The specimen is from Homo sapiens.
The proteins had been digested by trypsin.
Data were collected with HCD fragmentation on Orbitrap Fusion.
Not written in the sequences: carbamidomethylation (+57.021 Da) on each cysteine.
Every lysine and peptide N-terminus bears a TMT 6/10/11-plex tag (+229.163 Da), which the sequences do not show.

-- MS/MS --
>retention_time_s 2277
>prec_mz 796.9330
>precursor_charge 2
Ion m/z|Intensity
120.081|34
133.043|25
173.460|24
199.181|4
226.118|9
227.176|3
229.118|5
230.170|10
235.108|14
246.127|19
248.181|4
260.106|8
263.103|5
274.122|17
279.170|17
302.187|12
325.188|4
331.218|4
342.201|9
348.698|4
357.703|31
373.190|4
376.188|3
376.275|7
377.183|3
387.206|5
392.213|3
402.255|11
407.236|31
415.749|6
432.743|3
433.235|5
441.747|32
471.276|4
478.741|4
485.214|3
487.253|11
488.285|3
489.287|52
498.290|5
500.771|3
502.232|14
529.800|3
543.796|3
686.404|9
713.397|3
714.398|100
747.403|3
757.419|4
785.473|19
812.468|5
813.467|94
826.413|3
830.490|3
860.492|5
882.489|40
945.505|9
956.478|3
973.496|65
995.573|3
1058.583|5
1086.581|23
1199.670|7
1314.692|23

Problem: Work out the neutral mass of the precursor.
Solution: 1591.851 Da, found by subtracting 1.00728 from the m/z and multiplying the difference by 2.

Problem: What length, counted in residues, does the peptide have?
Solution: 12 residues.

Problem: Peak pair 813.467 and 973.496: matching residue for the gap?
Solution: They sit 160.029 apart, and that matches cysteine (C) with carbamidomethylation (residue mass 160.031).

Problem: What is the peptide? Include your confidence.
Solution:
#1 TASPQVCILDFI: 0.99

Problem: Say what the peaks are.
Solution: 120.08 imm. F, 133.04 imm. C(cam), 199.18 IL-28 internal, 226.12 PQ internal, 227.18 IL internal, 229.12 LD internal, 230.17 whole tag, 235.11 DF-28 internal, 246.13 CI-28 internal, 260.11 VC internal, 263.10 DF internal, 274.12 CI internal, 279.17 y2, 325.19 PQV internal, 331.22 b1, 342.20 ILD internal, 373.19 VCI internal, 376.19 y3-18, 387.21 CIL internal, 402.26 b2, 471.28 b3-18, 485.21 PQVC internal, 489.29 b3, 502.23 CILD internal, 686.40 a5, 714.40 b5, 785.47 a6, 813.47 b6, 945.51 a7, 956.48 b7-17, 973.50 b7, 1058.58 a8, 1086.58 b8, 1199.67 b9, 1314.69 b10

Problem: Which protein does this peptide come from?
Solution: Kelch domain-containing protein 9 (KLHDC9, Q8NEP7), residues 338 to 349.